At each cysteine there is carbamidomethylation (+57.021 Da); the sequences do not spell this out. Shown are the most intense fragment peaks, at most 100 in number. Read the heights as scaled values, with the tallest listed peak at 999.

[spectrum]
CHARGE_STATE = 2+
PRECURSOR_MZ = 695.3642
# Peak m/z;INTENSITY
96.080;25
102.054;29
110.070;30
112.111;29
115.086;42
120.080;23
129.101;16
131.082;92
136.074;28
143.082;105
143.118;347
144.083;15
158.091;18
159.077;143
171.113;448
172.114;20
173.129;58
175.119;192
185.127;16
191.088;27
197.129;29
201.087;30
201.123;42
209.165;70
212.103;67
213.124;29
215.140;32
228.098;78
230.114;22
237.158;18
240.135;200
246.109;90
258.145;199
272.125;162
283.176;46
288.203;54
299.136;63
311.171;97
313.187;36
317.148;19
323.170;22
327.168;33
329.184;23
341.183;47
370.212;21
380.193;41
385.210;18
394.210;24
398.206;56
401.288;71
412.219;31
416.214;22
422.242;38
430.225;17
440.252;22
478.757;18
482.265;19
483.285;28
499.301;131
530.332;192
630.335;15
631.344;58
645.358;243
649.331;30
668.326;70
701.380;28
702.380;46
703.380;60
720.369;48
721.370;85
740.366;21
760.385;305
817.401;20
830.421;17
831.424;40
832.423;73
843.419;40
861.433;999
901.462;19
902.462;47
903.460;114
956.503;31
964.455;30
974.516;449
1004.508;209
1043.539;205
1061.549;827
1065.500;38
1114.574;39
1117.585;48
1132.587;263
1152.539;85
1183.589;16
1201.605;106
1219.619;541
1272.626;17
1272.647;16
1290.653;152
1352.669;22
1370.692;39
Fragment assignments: {"175.119": "y1 +R", "288.203": "y2 +L", "401.288": "y3 +L", "530.332": "y4 +E", "645.358": "y5 +D", "760.385": "y6 +D", "861.433": "y7 +T", "974.516": "y8 +L", "1061.549": "y9 +S", "1132.587": "y10 +A", "1219.619": "y11 +S", "1290.653": "y12 +A", "171.113": "b2 +VA", "258.145": "b3 +S", "329.184": "b4 +A", "416.214": "b5 +S", "158.091": "y1-17", "843.419": "y7-18", "956.503": "y8-18", "478.757": "y8-18(2+)", "1043.539": "y9-18", "1114.574": "y10-18", "1201.605": "y11-18", "1272.647": "y12-18", "240.135": "b3-18", "311.171": "b4-18", "398.206": "b5-18", "143.118": "a2", "131.082": "int. AS-28", "159.077": "int. AS", "173.129": "int. SL-28", "197.129": "int. LT-18", "201.123": "int. SL", "212.103": "int. ASA-18", "215.140": "int. LT", "228.098": "int. SAS-18", "230.114": "int. ASA", "246.109": "int. SAS", "317.148": "int. ASAS", "102.054": "Imm-E", "172.114": "b2 M+1"}
What it could be:
1. VASASLTDDELLR (99%)
Monoisotopic mass: 1388.7147 Da | Mass error: -0.6 ppm | Intensity explained: 73% | Bonds covered: 12 of 12 | Taxon: Streptomyces rimosus | Precursor neutral mass: 1388.714 Da | Residues whose order the peaks leave open: none

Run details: Species of origin: Streptomyces rimosus subsp. rimosus. Recorded for this sample: material: cells. Digested with trypsin. The data come from Q Exactive HF. Fragment peaks have been charge-reduced to 1+ wherever their charge could be determined.